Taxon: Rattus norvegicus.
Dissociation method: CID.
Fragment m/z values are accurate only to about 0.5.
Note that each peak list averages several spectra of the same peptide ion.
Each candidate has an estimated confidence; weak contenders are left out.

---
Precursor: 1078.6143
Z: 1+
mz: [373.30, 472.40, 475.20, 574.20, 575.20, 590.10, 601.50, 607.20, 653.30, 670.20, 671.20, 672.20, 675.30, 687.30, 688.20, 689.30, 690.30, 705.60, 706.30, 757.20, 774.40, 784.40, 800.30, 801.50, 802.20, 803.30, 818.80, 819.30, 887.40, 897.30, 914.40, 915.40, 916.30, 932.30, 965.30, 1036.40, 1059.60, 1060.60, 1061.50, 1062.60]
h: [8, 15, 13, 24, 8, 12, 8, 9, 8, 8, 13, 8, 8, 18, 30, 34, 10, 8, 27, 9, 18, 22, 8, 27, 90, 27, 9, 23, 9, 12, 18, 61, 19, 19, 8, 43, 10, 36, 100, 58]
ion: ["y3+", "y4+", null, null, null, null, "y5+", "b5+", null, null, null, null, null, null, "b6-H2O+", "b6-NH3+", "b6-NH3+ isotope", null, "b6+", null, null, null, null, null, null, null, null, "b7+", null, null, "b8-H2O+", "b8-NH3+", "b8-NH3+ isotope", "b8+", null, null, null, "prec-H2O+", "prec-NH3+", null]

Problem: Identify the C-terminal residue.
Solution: It is lysine (K).

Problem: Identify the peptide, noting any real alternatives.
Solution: NSYLEVLLK
Confidence in the match: 99%
Other candidates: none in contention